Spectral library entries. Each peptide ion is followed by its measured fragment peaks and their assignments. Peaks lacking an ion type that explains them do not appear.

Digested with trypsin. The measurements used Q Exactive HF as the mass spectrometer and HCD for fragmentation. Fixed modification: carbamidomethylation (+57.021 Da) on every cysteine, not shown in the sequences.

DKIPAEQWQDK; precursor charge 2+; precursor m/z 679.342
[101.071,9] (immonium Q)
[129.102,73] (y(1)-H2O)
[130.087,8] (y(1)-NH3)
[141.102,4] (internal-PA-CO)
[147.112,13] (y(1))
[169.097,6] (internal-PA)
[226.118,52] (b(2)-H2O)
[227.102,13] (b(2)-NH3)
[242.185,3] (internal-KI)
[244.129,61] (b(2))
[262.139,6] (y(2))
[298.139,5] (internal-PAE)
[329.219,9] (a(3))
[339.202,31] (b(3)-H2O)
[340.190,6] (b(3)-NH3)
[357.212,52] (b(3))
[390.198,4] (y(3))
[426.196,13] (internal-PAEQ)
[501.236,16] (y(8) 2+)
[576.280,12] (y(4))
[612.276,11] (internal-PAEQW)
[636.335,3] (b(6)-H2O)
[687.307,4] (y(5)-NH3)
[704.330,7] (y(5))
[740.333,6] (internal-PAEQWQ)
[833.375,6] (y(6))
[904.407,6] (y(7))
[983.456,4] (y(8)-H2O)
[984.438,6] (y(8)-NH3)
[1001.467,100] (y(8))
[1114.551,4] (y(9))
Conf.: 99%